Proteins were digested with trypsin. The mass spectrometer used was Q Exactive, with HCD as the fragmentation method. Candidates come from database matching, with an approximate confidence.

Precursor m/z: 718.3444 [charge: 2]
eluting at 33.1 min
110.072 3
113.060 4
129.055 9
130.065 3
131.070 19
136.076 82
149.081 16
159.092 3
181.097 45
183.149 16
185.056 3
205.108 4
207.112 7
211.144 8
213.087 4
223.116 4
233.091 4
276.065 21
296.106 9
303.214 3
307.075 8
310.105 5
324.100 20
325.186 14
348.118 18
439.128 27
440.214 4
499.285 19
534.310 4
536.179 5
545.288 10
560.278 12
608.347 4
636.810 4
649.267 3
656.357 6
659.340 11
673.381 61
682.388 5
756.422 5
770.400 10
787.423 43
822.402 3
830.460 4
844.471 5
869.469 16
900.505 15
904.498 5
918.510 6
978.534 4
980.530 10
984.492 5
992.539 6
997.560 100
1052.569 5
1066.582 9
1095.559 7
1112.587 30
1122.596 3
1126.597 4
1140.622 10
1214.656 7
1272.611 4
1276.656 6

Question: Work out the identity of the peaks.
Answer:
136.076	Imm-Y
183.149	PI-CO internal
211.144	PI internal
213.087	DP internal
276.065	C(cam)D internal
296.106	a2
303.214	y2
324.100	b2
325.186	PIN internal
439.128	b3
440.214	DPIN internal
499.285	y8++
536.179	b4
636.810	y10++
649.267	b5
656.357	y5-NH3
673.381	y5
770.400	y6-NH3
787.423	y6
900.505	y7
980.530	y8-NH3
997.560	y8
1095.559	y9-NH3
1112.587	y9
1272.611	y10

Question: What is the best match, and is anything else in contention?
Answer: YC(cam)DPINPC(cam)LRK
Confidence: 99%

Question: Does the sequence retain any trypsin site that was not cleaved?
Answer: Cleavage was missed after R10, for a total of 1.

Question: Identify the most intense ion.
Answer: That peak, m/z 997.560, is y8: the last 8 residues (PINPCLRK), charge 1+.